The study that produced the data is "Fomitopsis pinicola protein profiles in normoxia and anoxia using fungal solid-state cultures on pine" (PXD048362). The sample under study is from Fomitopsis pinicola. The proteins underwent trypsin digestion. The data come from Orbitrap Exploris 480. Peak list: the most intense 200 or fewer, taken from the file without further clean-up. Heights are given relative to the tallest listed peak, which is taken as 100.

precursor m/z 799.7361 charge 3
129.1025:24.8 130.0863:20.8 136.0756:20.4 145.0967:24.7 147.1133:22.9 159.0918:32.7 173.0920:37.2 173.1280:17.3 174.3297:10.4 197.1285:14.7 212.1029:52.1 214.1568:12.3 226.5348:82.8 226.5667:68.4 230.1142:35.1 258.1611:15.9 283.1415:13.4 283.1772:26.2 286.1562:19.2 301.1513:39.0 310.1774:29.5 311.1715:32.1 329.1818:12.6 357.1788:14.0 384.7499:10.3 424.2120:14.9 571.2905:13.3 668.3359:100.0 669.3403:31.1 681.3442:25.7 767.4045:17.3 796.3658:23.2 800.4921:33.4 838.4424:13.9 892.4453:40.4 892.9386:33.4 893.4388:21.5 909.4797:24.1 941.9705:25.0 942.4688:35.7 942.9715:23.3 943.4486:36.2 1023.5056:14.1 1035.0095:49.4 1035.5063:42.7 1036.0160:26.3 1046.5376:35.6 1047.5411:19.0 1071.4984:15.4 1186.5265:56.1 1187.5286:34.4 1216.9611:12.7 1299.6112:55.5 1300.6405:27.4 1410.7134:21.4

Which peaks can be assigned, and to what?
147.11 = y1 +K, 310.18 = y2 +Y, 424.21 = y4 +GG, 571.29 = y5 +F, 668.34 = y6 +P, 767.40 = y7 +V, 838.44 = y8 +A, 909.48 = y9 +A, 1046.54 = y10 +H, 1410.71 = y13 +NHL, 892.45 = y16(2+) +NC(+57.02)V, 941.97 = y17(2+) +V, 1035.01 = y18(2+) +W, 230.11 = b3 +AGT, 329.18 = b4 +V, 129.10 = y1-H2O, 130.09 = y1-NH3, 212.10 = b3-H2O, 311.17 = b4-H2O, 197.13 = internal VP, 258.16 = internal VW-CO, 286.16 = internal VW, 136.08 = imm Y, 159.09 = imm W, 669.34 = y6+i, 942.47 = y17(2+)+i, 942.97 = y17(2+)+2i, 1035.51 = y18(2+)+i, 1036.02 = y18(2+)+2i, 1047.54 = y10+i

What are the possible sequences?
AGTVWVNC(+57.02)VNHLHAAVPFGGYK, probability 99%
Probably mixed in: TAQLDQFDEELYK, charge 2, m/z 800.38; its peaks: 173.09 = b2, 301.15 = b3, 681.34 = y5, 796.37 = y6, 1071.50 = y8, 1186.53 = y9, 1299.61 = y10